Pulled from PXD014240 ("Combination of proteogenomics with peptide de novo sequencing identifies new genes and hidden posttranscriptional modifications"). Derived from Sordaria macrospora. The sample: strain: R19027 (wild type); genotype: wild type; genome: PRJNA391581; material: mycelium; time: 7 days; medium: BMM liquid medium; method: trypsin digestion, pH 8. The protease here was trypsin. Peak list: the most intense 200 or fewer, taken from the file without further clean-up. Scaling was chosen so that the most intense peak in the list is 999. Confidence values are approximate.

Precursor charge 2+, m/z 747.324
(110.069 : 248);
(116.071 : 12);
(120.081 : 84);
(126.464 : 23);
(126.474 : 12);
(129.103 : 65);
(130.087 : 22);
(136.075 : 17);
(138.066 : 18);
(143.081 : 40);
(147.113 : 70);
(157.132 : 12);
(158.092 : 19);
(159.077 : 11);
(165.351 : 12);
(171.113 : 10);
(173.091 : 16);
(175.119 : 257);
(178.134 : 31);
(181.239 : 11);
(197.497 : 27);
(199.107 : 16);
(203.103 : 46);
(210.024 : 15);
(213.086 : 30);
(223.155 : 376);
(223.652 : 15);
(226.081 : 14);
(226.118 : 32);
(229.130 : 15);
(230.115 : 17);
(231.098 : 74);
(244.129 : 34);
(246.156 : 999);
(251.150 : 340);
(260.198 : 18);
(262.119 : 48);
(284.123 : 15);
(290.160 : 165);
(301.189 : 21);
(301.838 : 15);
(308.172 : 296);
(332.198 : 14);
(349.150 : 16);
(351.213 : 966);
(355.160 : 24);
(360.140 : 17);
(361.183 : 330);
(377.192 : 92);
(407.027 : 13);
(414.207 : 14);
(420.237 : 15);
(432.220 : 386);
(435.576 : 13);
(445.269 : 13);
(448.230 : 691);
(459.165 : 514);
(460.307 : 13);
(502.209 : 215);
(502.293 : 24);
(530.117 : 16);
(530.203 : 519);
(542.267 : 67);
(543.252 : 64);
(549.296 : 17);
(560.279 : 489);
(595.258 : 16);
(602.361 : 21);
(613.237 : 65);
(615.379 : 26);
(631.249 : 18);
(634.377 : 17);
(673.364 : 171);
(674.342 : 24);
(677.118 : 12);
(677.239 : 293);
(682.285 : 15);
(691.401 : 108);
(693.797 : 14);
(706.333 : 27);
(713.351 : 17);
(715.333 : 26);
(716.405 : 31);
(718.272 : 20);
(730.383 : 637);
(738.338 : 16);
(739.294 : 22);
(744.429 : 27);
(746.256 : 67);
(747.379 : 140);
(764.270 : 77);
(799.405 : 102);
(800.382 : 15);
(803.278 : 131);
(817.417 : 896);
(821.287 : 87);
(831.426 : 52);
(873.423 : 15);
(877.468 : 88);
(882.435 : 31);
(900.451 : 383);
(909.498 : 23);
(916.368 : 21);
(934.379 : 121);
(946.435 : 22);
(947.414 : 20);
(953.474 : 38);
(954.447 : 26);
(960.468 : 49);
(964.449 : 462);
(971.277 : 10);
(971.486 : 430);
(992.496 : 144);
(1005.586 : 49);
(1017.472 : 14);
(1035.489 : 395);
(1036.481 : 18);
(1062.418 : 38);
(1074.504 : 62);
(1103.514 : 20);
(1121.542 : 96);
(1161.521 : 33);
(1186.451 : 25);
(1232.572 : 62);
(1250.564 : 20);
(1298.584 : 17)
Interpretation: HIGC[Trioxidation]AM[Oxidation]SGLQADAR
Confidence: 90%
Alternatives: n/a
Mods: trioxidation on C4 and oxidation on M6
Elemental formula: C57H96N20O23S2
Theoretical neutral mass: 1492.6399 Da
Matched intensity: 69%
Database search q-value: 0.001
From protein: Proteasome subunit alpha type (SMACR_01694, A0A8S9A458)
Protein positions: 73-86
Species: Sordaria macrospora
Fragment ions:
imm. H	110.069
y1-NH3	158.092
internal IG	171.113
y1	175.119
a2	223.155
y2-NH3	229.130
y2	246.156
b2	251.150
b3-H2O	290.160
b3	308.172
y3	361.183
y4-H2O	414.207
y4	432.220
b4	459.165
a5	502.209
b5	530.203
y5-H2O	542.267
y5-NH3	543.252
y5	560.279
b6-CH4SO	613.237
y6	673.364
b6	677.239
y7-NH3	713.351
prec-CH4SO++	715.333
y7	730.383
b7	764.270
y8-H2O	799.405
y8-NH3	800.382
b8-H2O	803.278
y8	817.417
b8	821.287
y9-CH4SO	900.451
b9-H2O	916.368
b9	934.379
y9-H2O	946.435
y9	964.449
y10-CH4SO	971.486
y10-H2O	1017.472
y10	1035.489